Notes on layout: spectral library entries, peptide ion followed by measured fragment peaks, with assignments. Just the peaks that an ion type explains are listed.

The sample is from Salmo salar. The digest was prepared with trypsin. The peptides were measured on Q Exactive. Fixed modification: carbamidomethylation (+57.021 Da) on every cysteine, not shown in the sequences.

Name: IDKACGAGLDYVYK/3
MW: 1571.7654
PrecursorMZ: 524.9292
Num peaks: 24
201.123 403 a2
229.118 189 b2
244.129 201 int(DK)
251.102 202 int(DY-CO)
279.097 298 int(DY)
289.097 229 int(ACG)
310.175 999 y2
315.166 153 int(DKA)
360.132 39 int(ACGA)
378.165 215 int(DYV)
409.244 230 y3
449.201 95 int(GLDY)
572.309 335 y4
645.301 119 b6
687.334 559 y5
755.358 45 b8-H2O
773.351 176 b8
800.423 48 y6
857.439 395 y7
928.480 49 y8
985.492 231 y9
1001.478 44 b10
1145.520 193 y10
1216.563 144 y11
Probability: 99%